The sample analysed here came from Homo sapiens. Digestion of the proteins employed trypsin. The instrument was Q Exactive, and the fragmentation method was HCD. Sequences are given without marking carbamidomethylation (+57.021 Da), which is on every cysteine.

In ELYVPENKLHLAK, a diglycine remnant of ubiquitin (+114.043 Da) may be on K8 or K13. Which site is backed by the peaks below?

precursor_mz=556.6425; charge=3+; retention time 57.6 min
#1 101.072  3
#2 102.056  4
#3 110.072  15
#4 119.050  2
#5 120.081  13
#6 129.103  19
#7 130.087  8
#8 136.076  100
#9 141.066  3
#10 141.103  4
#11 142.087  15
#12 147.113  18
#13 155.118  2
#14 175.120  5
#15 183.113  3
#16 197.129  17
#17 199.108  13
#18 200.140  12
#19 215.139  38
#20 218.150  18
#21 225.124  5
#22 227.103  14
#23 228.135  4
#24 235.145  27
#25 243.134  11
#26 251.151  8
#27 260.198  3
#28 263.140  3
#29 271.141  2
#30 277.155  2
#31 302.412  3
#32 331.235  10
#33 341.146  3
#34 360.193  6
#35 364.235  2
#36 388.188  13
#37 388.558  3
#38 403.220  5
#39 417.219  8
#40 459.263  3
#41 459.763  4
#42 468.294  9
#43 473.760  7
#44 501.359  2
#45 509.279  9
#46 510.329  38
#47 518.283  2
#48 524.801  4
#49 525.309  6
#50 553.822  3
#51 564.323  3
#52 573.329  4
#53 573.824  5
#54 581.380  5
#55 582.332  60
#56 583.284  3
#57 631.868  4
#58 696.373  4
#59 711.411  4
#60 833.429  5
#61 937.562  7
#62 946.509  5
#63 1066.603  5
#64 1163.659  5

Judged by y1 at 147.113, y2 at 218.150 and y3 at 331.235, the fit is to K8 and not to K13. The site turns out to be K8: ELYVPENK(gg)LHLAK.

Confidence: 99%
Ions assigned:
136.076: Imm-Y
582.332: y9++
215.139: a2
235.145: YV-CO internal
129.103: y1-H2O
218.150: y2
147.113: y1
197.129: VP internal
110.072: Imm-H
227.103: PE internal
199.108: PE-CO internal
388.188: b3-H2O
200.140: y2-H2O
243.134: b2
331.235: y3
468.294: y4
130.087: y1-NH3
251.151: LH internal
937.562: y7
360.193: YVP internal
225.124: b2-H2O
833.429: PENK(gg)LH internal
1066.603: y8
1163.659: y9
581.380: y5
573.824: y9-NH3++
696.373: PENK(gg)L internal
102.056: a1
631.868: y10++
524.801: y8-H2O++
573.329: y9-H2O++
341.146: PEN internal
583.284: PENK(gg) internal
263.140: YV internal
277.155: LY internal
364.235: LHL internal